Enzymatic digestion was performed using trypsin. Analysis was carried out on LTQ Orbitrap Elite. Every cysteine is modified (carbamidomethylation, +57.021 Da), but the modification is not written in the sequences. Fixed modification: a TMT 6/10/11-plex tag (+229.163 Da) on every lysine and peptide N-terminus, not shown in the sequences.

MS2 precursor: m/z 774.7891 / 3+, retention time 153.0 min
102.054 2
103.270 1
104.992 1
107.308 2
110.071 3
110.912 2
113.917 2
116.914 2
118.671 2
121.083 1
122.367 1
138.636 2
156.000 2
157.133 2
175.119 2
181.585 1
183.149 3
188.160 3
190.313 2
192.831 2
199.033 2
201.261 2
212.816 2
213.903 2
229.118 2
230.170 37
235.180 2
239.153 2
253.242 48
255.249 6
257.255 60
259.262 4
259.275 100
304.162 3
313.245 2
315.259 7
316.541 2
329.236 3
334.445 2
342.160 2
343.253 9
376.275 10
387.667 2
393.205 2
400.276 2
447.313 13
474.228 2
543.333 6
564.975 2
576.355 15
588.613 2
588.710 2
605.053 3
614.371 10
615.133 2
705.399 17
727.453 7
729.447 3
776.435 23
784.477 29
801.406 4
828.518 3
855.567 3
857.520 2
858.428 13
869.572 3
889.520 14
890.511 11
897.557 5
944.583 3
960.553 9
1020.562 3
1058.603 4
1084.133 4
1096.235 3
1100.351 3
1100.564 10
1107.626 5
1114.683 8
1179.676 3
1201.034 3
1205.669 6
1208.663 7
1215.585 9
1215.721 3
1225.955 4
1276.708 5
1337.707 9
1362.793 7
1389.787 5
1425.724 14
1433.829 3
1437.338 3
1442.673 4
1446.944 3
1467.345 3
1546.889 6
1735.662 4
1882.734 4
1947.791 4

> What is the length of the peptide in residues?
Its length is 15 residues.

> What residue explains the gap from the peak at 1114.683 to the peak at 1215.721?
The distance between the peaks is 101.038, which fits the residue mass of threonine (T), 101.048.

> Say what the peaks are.
376.28 [y1], 447.31 [y2], 576.36 [y3], 705.40 [y4], 776.44 [y5], 889.52 [y6], 960.55 [y7], 1107.63 [y8], 1208.66 [y9], 1337.71 [y10], 343.25 [b1], 400.28 [b2], 1114.68 [b6], 1215.72 [b7], 1362.79 [b8], 1433.83 [b9], 315.26 [a1], 102.05 [E immonium], 230.17 [whole tag]

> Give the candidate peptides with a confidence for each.
IGEKVETFALAEEAK
Probability: 99%

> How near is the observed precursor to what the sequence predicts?
Theoretical m/z = 774.7890, thus error = +0.2 ppm.

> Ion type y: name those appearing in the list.
y1, y2, y3, y4, y5, y6, y7, y8, y9 and y10.

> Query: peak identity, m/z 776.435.
m/z 776.435 is due to y5, that is, the last 5 residues (AEEAK), charge 1+.